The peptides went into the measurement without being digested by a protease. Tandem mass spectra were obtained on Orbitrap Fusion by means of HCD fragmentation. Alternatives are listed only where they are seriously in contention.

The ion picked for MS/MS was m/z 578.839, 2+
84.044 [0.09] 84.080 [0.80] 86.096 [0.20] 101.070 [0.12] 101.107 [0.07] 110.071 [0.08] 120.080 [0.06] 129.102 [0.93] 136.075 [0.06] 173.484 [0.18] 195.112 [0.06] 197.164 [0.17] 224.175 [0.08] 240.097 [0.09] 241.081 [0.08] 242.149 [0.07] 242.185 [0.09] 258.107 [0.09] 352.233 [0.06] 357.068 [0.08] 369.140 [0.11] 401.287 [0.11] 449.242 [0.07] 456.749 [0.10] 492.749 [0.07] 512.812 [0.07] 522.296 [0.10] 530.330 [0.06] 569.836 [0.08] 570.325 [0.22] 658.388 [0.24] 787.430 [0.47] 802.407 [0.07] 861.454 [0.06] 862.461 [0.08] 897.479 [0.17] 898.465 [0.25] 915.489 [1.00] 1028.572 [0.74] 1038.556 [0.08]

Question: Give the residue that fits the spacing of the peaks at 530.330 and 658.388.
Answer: Gap 128.058: glutamine (Q), residue mass 128.059.

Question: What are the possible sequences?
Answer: KLQEQERLL
Match confidence: 99%

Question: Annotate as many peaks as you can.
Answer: 84.044: Imm-E-H2O, 84.080: Imm-K-NH3, 86.096: Imm-L/I, 101.070: Imm-Q, 101.107: a1, 224.175: b2-H2O, 240.097: internal QE-H2O, 242.149: internal LQ, 242.185: b2, 258.107: internal QE, 352.233: b3-H2O, 401.287: y3, 449.242: y7-H2O++, 456.749: b7++, 530.330: y4, 569.836: precursor-H2O++, 570.325: precursor-NH3++, 658.388: y5, 787.430: y6, 897.479: y7-H2O, 898.465: y7-NH3, 915.489: y7, 1028.572: y8

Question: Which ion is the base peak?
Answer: The peak at m/z 915.489 comes from y7, that is, the last 7 residues (QEQERLL), charge 1+.

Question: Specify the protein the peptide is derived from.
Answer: Guanylate-binding protein 2 (GBP2, P32456), residues 551 to 559.